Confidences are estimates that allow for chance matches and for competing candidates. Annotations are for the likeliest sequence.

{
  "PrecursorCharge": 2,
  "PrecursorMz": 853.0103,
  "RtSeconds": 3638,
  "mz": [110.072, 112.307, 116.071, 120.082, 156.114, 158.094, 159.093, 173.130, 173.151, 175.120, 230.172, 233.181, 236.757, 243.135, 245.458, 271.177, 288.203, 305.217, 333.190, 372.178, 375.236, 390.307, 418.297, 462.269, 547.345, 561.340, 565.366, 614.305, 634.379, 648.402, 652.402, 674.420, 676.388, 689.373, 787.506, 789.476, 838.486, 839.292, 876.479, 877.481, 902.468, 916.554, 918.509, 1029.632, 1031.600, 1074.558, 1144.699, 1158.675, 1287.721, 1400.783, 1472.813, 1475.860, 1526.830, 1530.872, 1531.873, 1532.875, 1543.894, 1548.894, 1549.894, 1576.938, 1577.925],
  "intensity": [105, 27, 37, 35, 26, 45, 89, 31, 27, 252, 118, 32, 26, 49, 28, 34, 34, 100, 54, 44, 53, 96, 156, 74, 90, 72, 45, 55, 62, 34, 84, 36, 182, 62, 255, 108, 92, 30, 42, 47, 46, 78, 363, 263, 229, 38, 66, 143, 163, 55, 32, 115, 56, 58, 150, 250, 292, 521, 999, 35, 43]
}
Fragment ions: 175.120 (y1 +R); 288.203 (y2 +L); 375.236 (y3 +S); 462.269 (y4 +S); 561.340 (y5 +V); 674.420 (y6 +L); 787.506 (y7 +L); 916.554 (y8 +E); 1029.632 (y9 +L); 1158.675 (y10 +E); 1287.721 (y11 +E); 418.297 (b1 +[TMTpro]-L); 547.345 (b2 +E); 676.388 (b3 +E); 789.476 (b4 +L); 918.509 (b5 +E); 1031.600 (b6 +L); 1144.699 (b7 +L); 1530.872 (b11); 158.094 (y1-NH3); 271.177 (y2-NH3); 390.307 (a1); 648.402 (a3); 243.135 (int. EL); 372.178 (int. EEL); 305.217 (intact tag)
Interpretation: [TMTpro]-LEELELLVSSLR [almost certain]
PTMs: a TMTpro tag on the N-terminus; Formula: C70[13C]7H134N16[15N]2O24; Theoretical neutral mass: 1703.9994 Da; Bond coverage: 11 of 11; From protein: Tenascin (Tnc, Q80YX1); Precursor neutral mass: 1704.006 Da; Order taken from the database: none

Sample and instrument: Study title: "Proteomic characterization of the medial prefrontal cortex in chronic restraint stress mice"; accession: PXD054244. The sample was prepared from Mus musculus. Experimental condition: material: medial prefrontal cortex. Digestion protease: trypsin. Instrument used: Orbitrap Fusion Lumos.